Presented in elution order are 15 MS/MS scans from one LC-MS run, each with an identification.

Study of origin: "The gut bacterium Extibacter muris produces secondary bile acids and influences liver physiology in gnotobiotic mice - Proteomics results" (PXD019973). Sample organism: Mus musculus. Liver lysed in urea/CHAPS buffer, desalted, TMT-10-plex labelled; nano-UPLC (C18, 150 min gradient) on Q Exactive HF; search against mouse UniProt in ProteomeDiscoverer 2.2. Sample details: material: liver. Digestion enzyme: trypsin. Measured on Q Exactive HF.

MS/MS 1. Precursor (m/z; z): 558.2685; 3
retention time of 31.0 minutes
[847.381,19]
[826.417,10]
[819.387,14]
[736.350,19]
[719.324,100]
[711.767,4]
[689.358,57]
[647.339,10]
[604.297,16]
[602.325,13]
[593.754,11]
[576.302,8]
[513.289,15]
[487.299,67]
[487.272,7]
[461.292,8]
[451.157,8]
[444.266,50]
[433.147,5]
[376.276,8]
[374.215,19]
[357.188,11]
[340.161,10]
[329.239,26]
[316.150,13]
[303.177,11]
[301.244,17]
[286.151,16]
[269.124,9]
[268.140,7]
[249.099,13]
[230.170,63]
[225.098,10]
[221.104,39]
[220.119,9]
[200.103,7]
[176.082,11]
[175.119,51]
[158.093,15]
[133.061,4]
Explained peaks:
ion	m/z
y(1)-NH3	158.093
y(1)	175.119
internal AQ	200.103
internal HS	225.098
cleaved tag	230.170
y(2)-NH3	286.151
a(1)	301.244
y(2)	303.177
internal SDI	316.150
b(1)	329.239
y(3)-NH3	357.188
y(3)	374.215
b(2)	444.266
y(4)	487.299
a(3)	576.302
b(8)++	593.754
y(5)	602.325
b(3)	604.297
y(6)	689.358
b(4)	719.324
a(5)	819.387
y(7)	826.417
b(5)	847.381
Top hit: (+229.16)-VDC(+57.02)DQHSDIAQR (high)
Modified residues: a TMT 6/10/11-plex tag on the N-terminus and carbamidomethylation on C3
Matched intensity: 77%
Neutral mass: 1671.784 Da
Residues the ladder does not order: none

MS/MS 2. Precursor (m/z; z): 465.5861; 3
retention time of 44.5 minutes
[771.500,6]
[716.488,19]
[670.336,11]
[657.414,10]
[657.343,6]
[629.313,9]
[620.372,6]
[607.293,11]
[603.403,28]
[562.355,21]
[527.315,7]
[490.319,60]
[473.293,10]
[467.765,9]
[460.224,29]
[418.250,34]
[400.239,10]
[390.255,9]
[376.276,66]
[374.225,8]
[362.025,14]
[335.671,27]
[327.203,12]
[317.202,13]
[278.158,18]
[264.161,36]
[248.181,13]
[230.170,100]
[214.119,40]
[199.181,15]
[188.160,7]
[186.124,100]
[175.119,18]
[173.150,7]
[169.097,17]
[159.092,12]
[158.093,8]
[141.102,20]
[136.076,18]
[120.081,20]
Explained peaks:
ion	m/z
Y immonium	136.076
W immonium	159.092
cleaved tag	230.170
b(3)++	278.158
b(1)	317.202
b(4)++	335.671
y(1)	376.276
a(2)	390.255
b(2)-H2O	400.239
b(2)	418.250
a(3)	527.315
y(2)	562.355
b(4)	670.336
Top hit: (+229.16)-STHDYWK(+229.16) (high)
Modified residues: a TMT 6/10/11-plex tag on the N-terminus and a TMT 6/10/11-plex tag on K7
Matched intensity: 39%
Neutral mass: 1393.736 Da
Residues the ladder does not order: none

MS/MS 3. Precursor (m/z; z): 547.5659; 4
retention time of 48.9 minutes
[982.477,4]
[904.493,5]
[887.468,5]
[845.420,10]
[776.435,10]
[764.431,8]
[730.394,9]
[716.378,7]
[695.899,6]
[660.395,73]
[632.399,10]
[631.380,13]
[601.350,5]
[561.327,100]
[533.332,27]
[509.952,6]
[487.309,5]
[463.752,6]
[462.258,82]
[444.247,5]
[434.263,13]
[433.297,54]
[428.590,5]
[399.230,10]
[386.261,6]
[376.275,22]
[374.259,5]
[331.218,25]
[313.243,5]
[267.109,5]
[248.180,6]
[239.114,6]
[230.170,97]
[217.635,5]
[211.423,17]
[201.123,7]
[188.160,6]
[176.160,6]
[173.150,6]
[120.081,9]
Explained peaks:
ion	m/z
cleaved tag	230.170
internal HE-CO	239.114
internal HE	267.109
b(1)	331.218
y(1)	376.275
b(5)++	399.230
b(7)+++	428.590
y(2)	433.297
a(2)	434.263
b(2)-H2O	444.247
b(2)	462.258
b(6)++	463.752
internal EK(+229.16)	487.309
y(9)+++	509.952
a(3)	533.332
b(3)	561.327
internal K(+229.16)QD	601.350
y(7)++	631.380
a(4)	632.399
b(4)	660.395
y(8)++	695.899
internal K(+229.16)QDD	716.378
internal EK(+229.16)QD	730.394
y(9)++	764.431
y(5)	776.435
y(6)-NH3	887.468
y(6)	904.493
Top hit: (+229.16)-TMVVHEK(+229.16)QDDLGK(+229.16) (high)
Modified residues: a TMT 6/10/11-plex tag on the N-terminus, a TMT 6/10/11-plex tag on K7 and a TMT 6/10/11-plex tag on K13
Matched intensity: 87%
Neutral mass: 2186.234 Da
Residues the ladder does not order: D9-L11

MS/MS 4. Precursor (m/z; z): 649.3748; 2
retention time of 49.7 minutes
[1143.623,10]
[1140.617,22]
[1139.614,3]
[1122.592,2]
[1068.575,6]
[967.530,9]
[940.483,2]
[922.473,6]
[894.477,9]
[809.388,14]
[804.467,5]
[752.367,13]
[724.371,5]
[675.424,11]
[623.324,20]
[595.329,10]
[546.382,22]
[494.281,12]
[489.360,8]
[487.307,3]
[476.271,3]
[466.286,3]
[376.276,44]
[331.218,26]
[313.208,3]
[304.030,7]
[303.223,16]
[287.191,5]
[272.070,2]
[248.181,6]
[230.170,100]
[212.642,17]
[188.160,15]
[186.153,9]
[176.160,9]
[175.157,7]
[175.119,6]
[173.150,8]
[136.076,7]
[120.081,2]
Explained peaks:
ion	m/z
Y immonium	136.076
cleaved tag	230.170
a(1)	303.223
b(1)	331.218
y(1)	376.276
a(2)	466.286
b(2)-H2O	476.271
y(2)	489.360
b(2)	494.281
y(3)	546.382
a(3)	595.329
b(3)	623.324
y(4)	675.424
a(4)	724.371
b(4)	752.367
y(5)	804.467
b(5)	809.388
a(6)	894.477
b(6)	922.473
y(6)	967.530
Top hit: (+229.16)-TYEEGLK(+229.16) (high)
Modified residues: a TMT 6/10/11-plex tag on the N-terminus and a TMT 6/10/11-plex tag on K7
Matched intensity: 70%
Neutral mass: 1296.735 Da
Residues the ladder does not order: none

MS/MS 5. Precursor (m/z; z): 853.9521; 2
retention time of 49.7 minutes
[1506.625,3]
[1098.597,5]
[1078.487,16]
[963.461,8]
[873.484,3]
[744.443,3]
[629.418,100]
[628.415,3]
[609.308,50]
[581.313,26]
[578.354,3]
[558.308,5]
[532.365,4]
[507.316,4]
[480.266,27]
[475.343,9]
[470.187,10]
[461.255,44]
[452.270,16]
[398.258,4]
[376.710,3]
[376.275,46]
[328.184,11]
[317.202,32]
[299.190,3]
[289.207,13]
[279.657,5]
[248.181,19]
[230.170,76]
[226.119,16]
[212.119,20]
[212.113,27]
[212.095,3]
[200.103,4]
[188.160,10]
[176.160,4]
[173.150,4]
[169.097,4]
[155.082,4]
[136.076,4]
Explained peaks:
ion	m/z
Y immonium	136.076
internal PG	155.082
internal PQ	226.119
cleaved tag	230.170
a(1)	289.207
b(1)	317.202
y(1)	376.275
a(2)	452.270
internal PQED	470.187
y(2)	475.343
b(2)	480.266
y(3)	532.365
a(3)	581.313
b(3)	609.308
y(4)	629.418
y(5)	744.443
y(6)	873.484
b(6)	963.461
b(7)	1078.487
y(8)	1098.597
Top hit: (+229.16)-SYEPQEDPGVK(+229.16) (high)
Modified residues: a TMT 6/10/11-plex tag on the N-terminus and a TMT 6/10/11-plex tag on K11
Matched intensity: 72%
Neutral mass: 1705.890 Da
Residues the ladder does not order: P4-Q5

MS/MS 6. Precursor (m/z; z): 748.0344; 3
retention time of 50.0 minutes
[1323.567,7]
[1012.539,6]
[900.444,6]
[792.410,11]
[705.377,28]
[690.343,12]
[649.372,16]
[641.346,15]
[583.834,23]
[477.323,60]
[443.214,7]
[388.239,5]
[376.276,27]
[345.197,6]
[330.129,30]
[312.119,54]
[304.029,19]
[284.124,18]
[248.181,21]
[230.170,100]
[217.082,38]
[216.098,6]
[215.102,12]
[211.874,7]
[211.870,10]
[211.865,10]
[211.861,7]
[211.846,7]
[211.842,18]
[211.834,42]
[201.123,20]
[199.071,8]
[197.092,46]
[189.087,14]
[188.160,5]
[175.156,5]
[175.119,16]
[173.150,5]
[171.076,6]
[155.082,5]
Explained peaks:
ion	m/z
internal TD-CO	189.087
b(2)-H2O	197.092
internal TD-H2O	199.071
internal IS	201.123
b(2)	215.102
internal SGA	216.098
internal TD	217.082
cleaved tag	230.170
b(3)-H2O	312.119
b(3)	330.129
y(1)	376.276
b(4)	443.214
y(2)	477.323
y(6)++	583.834
y(7)++	641.346
y(4)	649.372
internal DC(+57.02)K(+229.16)G	690.343
y(9)++	705.377
y(11)++	792.410
y(13)++	900.444
Top hit: (+42.01)-ATDISESSGADC(+57.02)K(+229.16)GDTK(+229.16) (high)
Modified residues: acetylation on the N-terminus, carbamidomethylation on C12, a TMT 6/10/11-plex tag on K13 and a TMT 6/10/11-plex tag on K17
Matched intensity: 70%
Neutral mass: 2241.081 Da
Residues the ladder does not order: A1-T2, S5-E6, G9-A10, C12-K13, G14-D15

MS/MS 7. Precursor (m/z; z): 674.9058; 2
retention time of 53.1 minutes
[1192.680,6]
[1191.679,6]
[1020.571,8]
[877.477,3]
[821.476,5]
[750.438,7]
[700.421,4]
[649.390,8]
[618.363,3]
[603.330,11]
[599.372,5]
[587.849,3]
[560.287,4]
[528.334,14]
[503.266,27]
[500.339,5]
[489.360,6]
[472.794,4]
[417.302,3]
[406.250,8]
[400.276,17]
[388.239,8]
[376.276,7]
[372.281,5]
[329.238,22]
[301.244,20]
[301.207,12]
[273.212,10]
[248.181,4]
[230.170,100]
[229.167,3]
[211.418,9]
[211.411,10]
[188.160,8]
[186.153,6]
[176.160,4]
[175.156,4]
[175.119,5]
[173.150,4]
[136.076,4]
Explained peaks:
ion	m/z
cleaved tag	230.170
a(1)	301.244
b(1)	329.238
a(2)	372.281
b(2)	400.276
y(2)	489.360
a(3)	500.339
b(3)	528.334
b(4)	599.372
y(3)	649.390
b(5)	700.421
y(4)	750.438
y(5)	821.476
y(7)	1020.571
Top hit: (+229.16)-VAQATC(+57.02)K(+229.16)L (high)
Modified residues: a TMT 6/10/11-plex tag on the N-terminus, carbamidomethylation on C6 and a TMT 6/10/11-plex tag on K7
Matched intensity: 56%
Neutral mass: 1347.797 Da
Residues the ladder does not order: K7-L8

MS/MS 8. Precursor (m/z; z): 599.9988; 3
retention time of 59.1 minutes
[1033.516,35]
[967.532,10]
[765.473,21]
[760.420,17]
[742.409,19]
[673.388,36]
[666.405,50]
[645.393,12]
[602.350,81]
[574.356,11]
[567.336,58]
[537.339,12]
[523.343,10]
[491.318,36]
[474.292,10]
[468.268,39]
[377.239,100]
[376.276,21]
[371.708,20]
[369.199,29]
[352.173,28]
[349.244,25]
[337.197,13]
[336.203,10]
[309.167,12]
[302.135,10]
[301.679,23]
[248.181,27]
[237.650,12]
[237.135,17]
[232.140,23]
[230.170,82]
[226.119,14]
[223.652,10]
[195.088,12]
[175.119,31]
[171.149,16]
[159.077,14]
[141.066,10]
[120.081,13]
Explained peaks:
ion	m/z
F immonium	120.081
internal AS-H2O	141.066
internal AS	159.077
y(1)	175.119
internal HG	195.088
internal PQ	226.119
cleaved tag	230.170
y(2)	232.140
internal VH	237.135
internal SDV	302.135
internal VVH	336.203
a(1)	349.244
y(3)-NH3	352.173
y(3)	369.199
b(1)	377.239
y(4)	468.268
b(2)	474.292
y(5)	567.336
a(3)	574.356
b(3)	602.350
a(4)	645.393
y(6)	666.405
b(4)	673.388
b(5)-H2O	742.409
b(5)	760.420
y(7)	765.473
y(9)	967.532
b(8)	1033.516
Top hit: (+229.16)-FPQASASDVVVVHGR (high)
Modified residues: a TMT 6/10/11-plex tag on the N-terminus
Matched intensity: 79%
Neutral mass: 1796.975 Da
Residues the ladder does not order: S7-D8

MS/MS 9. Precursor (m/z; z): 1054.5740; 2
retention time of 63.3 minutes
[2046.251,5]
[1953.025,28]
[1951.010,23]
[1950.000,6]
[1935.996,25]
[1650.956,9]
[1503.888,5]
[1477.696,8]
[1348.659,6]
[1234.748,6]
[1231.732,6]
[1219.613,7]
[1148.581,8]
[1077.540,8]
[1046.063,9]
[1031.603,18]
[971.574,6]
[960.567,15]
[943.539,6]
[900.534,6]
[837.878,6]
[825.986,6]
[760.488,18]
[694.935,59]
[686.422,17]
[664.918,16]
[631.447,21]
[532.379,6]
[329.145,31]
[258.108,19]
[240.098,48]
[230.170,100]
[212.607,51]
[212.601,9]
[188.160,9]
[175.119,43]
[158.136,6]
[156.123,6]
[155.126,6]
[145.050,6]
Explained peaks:
ion	m/z
y(1)	175.119
cleaved tag	230.170
b(2)-H2O	240.098
b(2)	258.108
b(3)	329.145
y(2)	532.379
y(3)	631.447
y(8)-NH3++	686.422
y(8)++	694.935
y(4)	760.488
y(10)++	825.986
y(6)-NH3	943.539
y(6)	960.567
y(7)	1031.603
p-NH3++	1046.063
b(7)	1077.540
b(8)	1148.581
b(9)	1219.613
b(10)	1348.659
b(11)	1477.696
y(9)	1503.888
y(10)	1650.956
Top hit: (+42.01)-SQAEFDK(+229.16)AAEEVK(+229.16)R (high)
Modified residues: acetylation on the N-terminus, a TMT 6/10/11-plex tag on K7 and a TMT 6/10/11-plex tag on K13
Matched intensity: 67%
Neutral mass: 2107.133 Da
Residues the ladder does not order: S1-Q2

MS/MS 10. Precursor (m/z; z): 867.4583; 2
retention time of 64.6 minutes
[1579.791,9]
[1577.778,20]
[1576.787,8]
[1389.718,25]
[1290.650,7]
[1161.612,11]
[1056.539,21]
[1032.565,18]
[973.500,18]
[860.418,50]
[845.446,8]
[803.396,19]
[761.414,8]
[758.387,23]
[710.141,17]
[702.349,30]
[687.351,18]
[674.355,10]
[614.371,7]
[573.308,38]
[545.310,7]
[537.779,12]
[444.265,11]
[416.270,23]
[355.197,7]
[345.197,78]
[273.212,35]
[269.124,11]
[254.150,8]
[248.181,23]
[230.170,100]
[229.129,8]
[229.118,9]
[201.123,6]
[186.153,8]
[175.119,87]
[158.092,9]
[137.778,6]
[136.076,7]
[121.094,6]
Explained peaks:
ion	m/z
y(1)-NH3	158.092
y(1)	175.119
internal TV	201.123
internal VE	229.118
cleaved tag	230.170
b(1)	345.197
a(2)	416.270
b(2)	444.265
a(3)	545.310
b(3)	573.308
a(4)	674.355
b(4)	702.349
y(7)	761.414
b(5)	803.396
b(6)	860.418
b(7)	973.500
y(10)	1032.565
b(8)-H2O	1056.539
y(11)	1161.612
y(12)	1290.650
y(13)	1389.718
Top hit: (+229.16)-DVEETGITVASVER (high)
Modified residues: a TMT 6/10/11-plex tag on the N-terminus
Matched intensity: 71%
Neutral mass: 1732.902 Da
Residues the ladder does not order: T8-E13

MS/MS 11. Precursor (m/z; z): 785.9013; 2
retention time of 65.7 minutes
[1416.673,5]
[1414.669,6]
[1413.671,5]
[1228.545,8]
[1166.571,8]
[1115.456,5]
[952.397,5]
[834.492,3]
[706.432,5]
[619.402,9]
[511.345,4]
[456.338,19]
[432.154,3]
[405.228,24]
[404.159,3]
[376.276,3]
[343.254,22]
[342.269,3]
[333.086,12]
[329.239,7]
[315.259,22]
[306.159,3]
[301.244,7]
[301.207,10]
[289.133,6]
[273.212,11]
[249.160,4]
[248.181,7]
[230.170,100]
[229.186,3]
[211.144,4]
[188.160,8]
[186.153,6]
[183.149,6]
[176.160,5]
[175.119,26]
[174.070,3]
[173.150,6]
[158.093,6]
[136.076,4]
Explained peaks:
ion	m/z
Y immonium	136.076
y(1)-NH3	158.093
y(1)	175.119
cleaved tag	230.170
y(2)-NH3	289.133
y(2)	306.159
a(1)	315.259
internal C(+57.02)GD	333.086
b(1)	343.254
y(3)	405.228
internal C(+57.02)GDV	432.154
b(2)	456.338
b(3)	619.402
b(4)	706.432
b(5)	834.492
y(8)	952.397
y(9)	1115.456
b(8)	1166.571
y(10)	1228.545
Top hit: (+229.16)-ILYSQC(+57.02)GDVMR (high)
Modified residues: a TMT 6/10/11-plex tag on the N-terminus and carbamidomethylation on C6
Matched intensity: 72%
Neutral mass: 1569.788 Da
Residues the ladder does not order: C6-D8

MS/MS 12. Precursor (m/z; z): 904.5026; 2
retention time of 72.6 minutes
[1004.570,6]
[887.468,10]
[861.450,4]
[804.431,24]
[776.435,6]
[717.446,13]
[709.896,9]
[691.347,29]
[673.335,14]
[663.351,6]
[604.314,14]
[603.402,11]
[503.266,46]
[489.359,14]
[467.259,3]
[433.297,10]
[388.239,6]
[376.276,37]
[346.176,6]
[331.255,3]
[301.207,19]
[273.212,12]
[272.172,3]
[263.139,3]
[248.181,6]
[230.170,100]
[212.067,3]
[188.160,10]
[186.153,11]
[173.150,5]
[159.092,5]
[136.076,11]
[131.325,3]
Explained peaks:
ion	m/z
W immonium	159.092
cleaved tag	230.170
a(1)	273.212
b(1)	301.207
y(1)	376.276
b(2)	388.239
y(2)	489.359
b(3)	503.266
y(3)	603.402
b(4)	604.314
a(5)	663.351
b(5)-H2O	673.335
b(5)	691.347
y(4)	717.446
a(6)	776.435
b(6)	804.431
b(7)-H2O	887.468
y(6)	1004.570
Top hit: (+229.16)-ASDTSITWNNLK(+229.16) (high)
Modified residues: a TMT 6/10/11-plex tag on the N-terminus and a TMT 6/10/11-plex tag on K12
Matched intensity: 80%
Neutral mass: 1806.991 Da
Residues the ladder does not order: T7-W8

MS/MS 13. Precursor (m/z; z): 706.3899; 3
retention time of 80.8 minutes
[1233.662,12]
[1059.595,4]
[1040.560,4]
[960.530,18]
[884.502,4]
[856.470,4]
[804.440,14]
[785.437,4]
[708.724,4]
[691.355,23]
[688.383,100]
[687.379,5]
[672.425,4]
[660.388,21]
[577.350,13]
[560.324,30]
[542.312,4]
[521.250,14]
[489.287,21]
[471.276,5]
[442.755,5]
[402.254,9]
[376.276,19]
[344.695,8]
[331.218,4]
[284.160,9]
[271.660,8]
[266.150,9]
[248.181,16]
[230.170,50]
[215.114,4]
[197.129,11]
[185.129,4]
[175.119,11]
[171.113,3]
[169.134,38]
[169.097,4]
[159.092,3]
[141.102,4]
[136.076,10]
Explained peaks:
ion	m/z
internal PV-CO	169.134
internal LG	171.113
y(1)	175.119
internal PV	197.129
y(2)-NH3	215.114
cleaved tag	230.170
internal PVS-H2O	266.150
internal PVS	284.160
b(1)	331.218
b(2)	402.254
b(3)-H2O	471.276
b(3)	489.287
y(5)	521.250
b(4)-H2O	542.312
b(4)	560.324
a(5)	660.388
b(5)	688.383
y(7)	691.355
b(6)	785.437
y(8)	804.440
b(7)	884.502
y(10)	960.530
b(9)-H2O	1040.560
y(11)	1059.595
y(13)	1233.662
Top hit: (+229.16)-TASAQPVSSVGVLGLGTMGR (high)
Modified residues: a TMT 6/10/11-plex tag on the N-terminus
Matched intensity: 79%
Neutral mass: 2116.148 Da
Residues the ladder does not order: G11-V12, G14-L15, G16-G19

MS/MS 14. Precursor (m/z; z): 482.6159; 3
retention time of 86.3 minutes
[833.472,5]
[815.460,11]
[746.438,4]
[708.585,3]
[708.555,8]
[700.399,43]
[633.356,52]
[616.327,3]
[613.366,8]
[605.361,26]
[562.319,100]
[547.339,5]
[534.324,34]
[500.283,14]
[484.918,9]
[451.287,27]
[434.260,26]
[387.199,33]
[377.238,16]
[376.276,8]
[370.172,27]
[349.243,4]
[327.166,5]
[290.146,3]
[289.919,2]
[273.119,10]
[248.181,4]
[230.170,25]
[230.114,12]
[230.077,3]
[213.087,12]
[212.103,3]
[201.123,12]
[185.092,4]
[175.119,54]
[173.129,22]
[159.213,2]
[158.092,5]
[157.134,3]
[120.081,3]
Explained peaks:
ion	m/z
F immonium	120.081
y(1)-NH3	158.092
internal IS-CO	173.129
y(1)	175.119
internal PD-CO	185.092
internal IS	201.123
internal PD	213.087
cleaved tag	230.170
y(2)-NH3	273.119
y(2)	290.146
a(1)	349.243
y(3)-NH3	370.172
b(1)	377.238
y(3)	387.199
b(2)	434.260
y(4)	500.283
a(3)	534.324
b(3)	562.319
a(4)	605.361
y(5)	613.366
b(4)-NH3	616.327
b(4)	633.356
y(6)	700.399
b(5)	746.438
b(6)-H2O	815.460
b(6)	833.472
Top hit: (+229.16)-FGQAISLLPDR (high)
Modified residues: a TMT 6/10/11-plex tag on the N-terminus
Matched intensity: 86%
Neutral mass: 1444.826 Da
Residues the ladder does not order: none

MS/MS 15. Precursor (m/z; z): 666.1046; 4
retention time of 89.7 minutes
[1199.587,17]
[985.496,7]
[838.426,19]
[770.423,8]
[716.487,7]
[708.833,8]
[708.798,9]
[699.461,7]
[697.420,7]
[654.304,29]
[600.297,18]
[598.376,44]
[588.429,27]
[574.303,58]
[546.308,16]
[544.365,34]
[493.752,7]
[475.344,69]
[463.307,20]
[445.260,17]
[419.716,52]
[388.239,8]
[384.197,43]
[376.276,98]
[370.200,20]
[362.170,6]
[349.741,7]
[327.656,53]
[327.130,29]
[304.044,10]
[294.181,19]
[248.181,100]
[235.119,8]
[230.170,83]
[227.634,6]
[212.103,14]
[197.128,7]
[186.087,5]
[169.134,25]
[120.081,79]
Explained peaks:
ion	m/z
F immonium	120.081
internal VP-CO	169.134
internal VP	197.128
internal PN	212.103
cleaved tag	230.170
internal PND	327.130
b(4)++	327.656
internal FVD	362.170
y(1)	376.276
b(5)++	384.197
b(6)++	419.716
y(2)	475.344
y(3)	588.429
b(9)++	600.297
b(4)	654.304
y(4)-NH3	699.461
y(4)	716.487
b(6)	838.426
b(7)	985.496
b(9)	1199.587
Top hit: (+229.16)-DHGDLAFVDVPNDSSFQIVK(+229.16) (fairly high)
Modified residues: a TMT 6/10/11-plex tag on the N-terminus and a TMT 6/10/11-plex tag on K20
Matched intensity: 63%
Neutral mass: 2660.389 Da
Residues the ladder does not order: D1-D4, V8-D9, V10-F16